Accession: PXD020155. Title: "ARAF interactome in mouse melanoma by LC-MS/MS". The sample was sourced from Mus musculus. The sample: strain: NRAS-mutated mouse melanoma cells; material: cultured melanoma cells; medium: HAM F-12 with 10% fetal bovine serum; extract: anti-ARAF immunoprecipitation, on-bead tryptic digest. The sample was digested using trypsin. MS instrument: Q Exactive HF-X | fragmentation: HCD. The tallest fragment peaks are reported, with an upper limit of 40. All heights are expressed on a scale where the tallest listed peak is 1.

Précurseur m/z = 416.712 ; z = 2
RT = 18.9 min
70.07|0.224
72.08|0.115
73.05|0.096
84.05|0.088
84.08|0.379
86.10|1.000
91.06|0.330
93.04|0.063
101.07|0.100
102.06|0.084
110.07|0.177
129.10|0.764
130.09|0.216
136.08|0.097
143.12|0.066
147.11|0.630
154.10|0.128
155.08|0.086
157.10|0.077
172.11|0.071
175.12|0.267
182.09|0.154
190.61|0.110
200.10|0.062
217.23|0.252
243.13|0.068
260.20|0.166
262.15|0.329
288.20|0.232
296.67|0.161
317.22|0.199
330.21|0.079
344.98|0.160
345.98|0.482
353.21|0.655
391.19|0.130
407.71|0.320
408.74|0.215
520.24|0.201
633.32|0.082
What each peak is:
m/z 175.12: y1 +R
m/z 262.15: y2 +S
m/z 391.19: y3 +E
m/z 520.24: y4 +E
m/z 633.32: y5 +I
m/z 200.10: b2 +QA
m/z 182.09: b2-H2O
m/z 101.07: a1
m/z 172.11: a2
m/z 407.71: prec-H2O²⁺
m/z 84.05: E-H2O immonium
m/z 86.10: L/I immonium
m/z 102.06: E immonium
Putative peptide: QAIEESR
Match confidence: very strong
Cleavages seen: 5 of 6
Protein: OTU domain-containing protein 4 (Otud4, B2RRE7)
Location: 450-456
Protein's organism: Mus musculus
Precursor neutral mass: 831.409 Da
Order taken from the database: Q1-A2